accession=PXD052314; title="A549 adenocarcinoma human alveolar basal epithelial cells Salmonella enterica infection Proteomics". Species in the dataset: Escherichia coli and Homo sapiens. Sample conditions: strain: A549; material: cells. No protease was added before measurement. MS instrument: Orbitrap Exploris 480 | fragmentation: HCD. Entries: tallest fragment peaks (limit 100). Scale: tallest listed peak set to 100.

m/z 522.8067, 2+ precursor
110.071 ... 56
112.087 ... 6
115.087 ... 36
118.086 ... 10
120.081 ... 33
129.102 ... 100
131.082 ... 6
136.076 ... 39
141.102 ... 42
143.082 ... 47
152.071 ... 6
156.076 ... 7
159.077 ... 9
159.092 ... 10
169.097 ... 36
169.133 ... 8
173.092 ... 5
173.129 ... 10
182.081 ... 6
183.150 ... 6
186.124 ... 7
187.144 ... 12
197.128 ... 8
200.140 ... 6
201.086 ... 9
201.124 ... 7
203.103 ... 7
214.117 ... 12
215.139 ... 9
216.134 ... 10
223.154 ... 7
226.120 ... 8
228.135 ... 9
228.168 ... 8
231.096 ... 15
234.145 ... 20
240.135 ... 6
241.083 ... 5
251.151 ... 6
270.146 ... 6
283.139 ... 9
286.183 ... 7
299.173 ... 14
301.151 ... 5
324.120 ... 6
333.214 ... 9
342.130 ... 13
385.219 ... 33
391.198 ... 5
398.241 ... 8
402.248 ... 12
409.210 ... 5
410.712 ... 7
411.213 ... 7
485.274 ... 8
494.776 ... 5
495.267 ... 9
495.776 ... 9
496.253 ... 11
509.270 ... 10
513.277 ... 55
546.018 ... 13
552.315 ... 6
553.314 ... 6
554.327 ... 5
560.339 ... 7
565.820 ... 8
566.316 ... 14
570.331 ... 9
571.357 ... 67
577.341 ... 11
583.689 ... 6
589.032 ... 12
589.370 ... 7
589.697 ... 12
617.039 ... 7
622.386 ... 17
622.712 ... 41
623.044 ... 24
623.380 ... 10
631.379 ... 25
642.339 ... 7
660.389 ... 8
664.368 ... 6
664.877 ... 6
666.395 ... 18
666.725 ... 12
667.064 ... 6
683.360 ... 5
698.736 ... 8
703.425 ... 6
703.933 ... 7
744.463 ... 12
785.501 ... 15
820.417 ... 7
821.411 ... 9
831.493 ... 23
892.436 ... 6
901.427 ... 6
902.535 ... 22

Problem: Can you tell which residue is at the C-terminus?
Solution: S, that is, serine.

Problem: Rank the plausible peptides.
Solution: AAASIANIVKS
How sure: almost certain

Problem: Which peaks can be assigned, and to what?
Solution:
115.09,a2
143.08,b2
186.12,a3
214.12,b3
216.13,y2-H2O
234.15,y2
283.14,b4-H2O
301.15,b4
333.21,y3
485.27,b6
560.34,y5
631.38,y6
744.46,y7
831.49,y8
902.54,y9

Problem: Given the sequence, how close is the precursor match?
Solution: We calculate m/z 522.8060, so the error is +1.3 ppm.

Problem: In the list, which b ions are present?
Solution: b2, b3, b4 and b6.

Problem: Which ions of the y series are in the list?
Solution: y2, y3, y5, y6, y7, y8 and y9.